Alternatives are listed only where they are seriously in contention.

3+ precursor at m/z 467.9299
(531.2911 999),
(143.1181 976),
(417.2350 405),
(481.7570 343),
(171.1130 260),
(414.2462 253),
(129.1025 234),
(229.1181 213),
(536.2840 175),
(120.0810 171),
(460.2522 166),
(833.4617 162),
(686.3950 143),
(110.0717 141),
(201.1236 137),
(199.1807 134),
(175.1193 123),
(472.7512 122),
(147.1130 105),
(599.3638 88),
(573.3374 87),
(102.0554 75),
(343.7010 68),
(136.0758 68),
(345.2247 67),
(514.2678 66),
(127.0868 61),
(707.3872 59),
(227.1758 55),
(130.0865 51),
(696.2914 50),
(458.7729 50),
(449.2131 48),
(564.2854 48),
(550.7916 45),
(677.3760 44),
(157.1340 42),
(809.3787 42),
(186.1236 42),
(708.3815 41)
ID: (ac)-KGIVEFSGKPAAR, probability 0.90
Modifications: acetylation on the N-terminus
Molecular formula: C63H104N18O18
Precursor error: -6.9 ppm
Matched intensity: 71%
Neutral mass: 1400.768 Da
Assignments: 102.0554 -> imm. E, 120.0810 -> imm. F, 143.1181 -> a1, 171.1130 -> b1, 175.1193 -> y1, 186.1236 -> GK internal, 201.1236 -> VE-CO internal, 229.1181 -> VE internal, 343.7010 -> y7²⁺, 414.2462 -> y4, 417.2350 -> y8²⁺, 472.7512 -> y9-H2O²⁺, 481.7570 -> y9²⁺, 531.2911 -> y10²⁺, 599.3638 -> y6, 686.3950 -> y7, 833.4617 -> y8

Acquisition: This one is from Homo sapiens. Sample details: material: glioblastoma cell line cells. The data were collected using HCD fragmentation.